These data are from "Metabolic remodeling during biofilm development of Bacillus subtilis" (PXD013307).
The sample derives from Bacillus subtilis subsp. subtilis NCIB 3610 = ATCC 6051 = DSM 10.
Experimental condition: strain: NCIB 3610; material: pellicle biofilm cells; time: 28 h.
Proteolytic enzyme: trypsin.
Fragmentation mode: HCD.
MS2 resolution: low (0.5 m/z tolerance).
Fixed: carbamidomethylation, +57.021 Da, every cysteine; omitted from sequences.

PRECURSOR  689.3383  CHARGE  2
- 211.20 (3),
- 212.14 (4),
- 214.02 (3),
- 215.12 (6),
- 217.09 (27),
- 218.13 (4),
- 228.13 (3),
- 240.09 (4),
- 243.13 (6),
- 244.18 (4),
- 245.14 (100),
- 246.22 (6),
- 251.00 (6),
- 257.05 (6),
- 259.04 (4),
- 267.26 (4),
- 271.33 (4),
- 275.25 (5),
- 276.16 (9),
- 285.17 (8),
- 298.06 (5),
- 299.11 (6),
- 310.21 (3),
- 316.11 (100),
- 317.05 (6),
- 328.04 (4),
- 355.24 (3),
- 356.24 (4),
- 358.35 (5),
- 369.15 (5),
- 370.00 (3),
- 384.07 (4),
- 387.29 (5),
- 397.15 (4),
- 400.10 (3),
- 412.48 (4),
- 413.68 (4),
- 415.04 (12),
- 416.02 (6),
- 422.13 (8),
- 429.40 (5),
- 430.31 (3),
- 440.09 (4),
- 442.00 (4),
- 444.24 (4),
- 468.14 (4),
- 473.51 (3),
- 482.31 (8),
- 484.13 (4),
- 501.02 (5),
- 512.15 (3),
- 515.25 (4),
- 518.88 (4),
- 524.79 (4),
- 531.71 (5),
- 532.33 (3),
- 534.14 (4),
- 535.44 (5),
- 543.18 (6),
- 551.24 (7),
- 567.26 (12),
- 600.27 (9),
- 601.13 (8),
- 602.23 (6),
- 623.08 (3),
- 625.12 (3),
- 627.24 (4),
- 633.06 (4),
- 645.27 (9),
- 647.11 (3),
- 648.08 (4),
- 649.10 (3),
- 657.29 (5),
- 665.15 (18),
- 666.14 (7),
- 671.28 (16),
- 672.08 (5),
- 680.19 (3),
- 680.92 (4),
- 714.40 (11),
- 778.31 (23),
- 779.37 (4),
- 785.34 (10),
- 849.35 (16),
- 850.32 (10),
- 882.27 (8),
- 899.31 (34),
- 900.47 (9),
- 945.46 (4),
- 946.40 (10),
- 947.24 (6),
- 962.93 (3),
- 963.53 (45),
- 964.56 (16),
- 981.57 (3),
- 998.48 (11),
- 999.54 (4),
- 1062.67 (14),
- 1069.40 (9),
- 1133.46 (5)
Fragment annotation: 275.25 is y2 | 422.13 is y3 | 551.24 is y4 | 665.15 is y5 | 778.31 is y6 | 849.35 is y7 | 963.53 is y8 | 482.31 is y8^2+ | 1062.67 is y9 | 567.26 is y10^2+ | 245.14 is b2 | 316.11 is b3 | 415.04 is b4 | 600.27 is b6 | 945.46 is y8-H2O | 946.40 is y8-NH3 | 298.06 is b3-H2O | 397.15 is b4-H2O | 512.15 is b5-NH3 | 217.09 is a2 | 666.14 is y5 13C | 779.37 is y6 13C | 850.32 is y7 13C | 947.24 is y8-NH3 13C | 964.56 is y8 13C
Hits:
#1 DEAVNALNEM(ox)KK | high, 99%
Calculated monoisotopic mass: 1376.6606 Da
Precursor mass error: +1.1 ppm
Matched intensity: 54%
Protein match: Aldo-keto reductase IolS (iolS, P46336)
Taxon: Bacillus subtilis
Neutral mass: 1376.662 Da
Order not shown by the fragments: D1-E2